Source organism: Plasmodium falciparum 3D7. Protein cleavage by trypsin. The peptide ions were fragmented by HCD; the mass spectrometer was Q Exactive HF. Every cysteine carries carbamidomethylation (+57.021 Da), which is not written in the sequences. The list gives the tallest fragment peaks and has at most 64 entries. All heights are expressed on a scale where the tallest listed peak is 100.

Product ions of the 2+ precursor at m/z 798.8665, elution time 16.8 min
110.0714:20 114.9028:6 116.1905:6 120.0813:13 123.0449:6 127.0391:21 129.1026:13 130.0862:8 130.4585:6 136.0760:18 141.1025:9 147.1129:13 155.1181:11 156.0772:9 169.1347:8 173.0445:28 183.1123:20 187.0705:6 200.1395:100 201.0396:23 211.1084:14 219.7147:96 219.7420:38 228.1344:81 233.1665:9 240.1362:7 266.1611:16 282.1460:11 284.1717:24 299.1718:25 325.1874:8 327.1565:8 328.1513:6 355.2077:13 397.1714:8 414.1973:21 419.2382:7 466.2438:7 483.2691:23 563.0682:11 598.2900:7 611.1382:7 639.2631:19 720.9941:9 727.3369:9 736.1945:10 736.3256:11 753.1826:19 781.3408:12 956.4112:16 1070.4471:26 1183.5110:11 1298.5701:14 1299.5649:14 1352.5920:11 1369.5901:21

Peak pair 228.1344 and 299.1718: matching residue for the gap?
The step is 71.0374; alanine (A) has residue mass 71.0371 and matches it.

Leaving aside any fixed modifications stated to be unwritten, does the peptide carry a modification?
No modifications to list.

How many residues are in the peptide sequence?
14 residues long.

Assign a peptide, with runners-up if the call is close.
NLADLNNDEDQAHK (0.99)

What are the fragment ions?
y1 147.1129, y2 284.1717, y3 355.2077, y4 483.2691, y5 598.2900, y6 727.3369, y8 956.4112, y9 1070.4471, y11 1298.5701, y12 1369.5901, b2 228.1344, b3 299.1718, b4 414.1973, y1-H2O 129.1026, y1-NH3 130.0862, y2-H2O 266.1611, y4-NH3 466.2438, y12-NH3 1352.5920, b2-NH3 211.1084, b3-NH3 282.1460, b4-NH3 397.1714, a2 200.1395, int AD 187.0705, imm H 110.0714, y11 isotope 1299.5649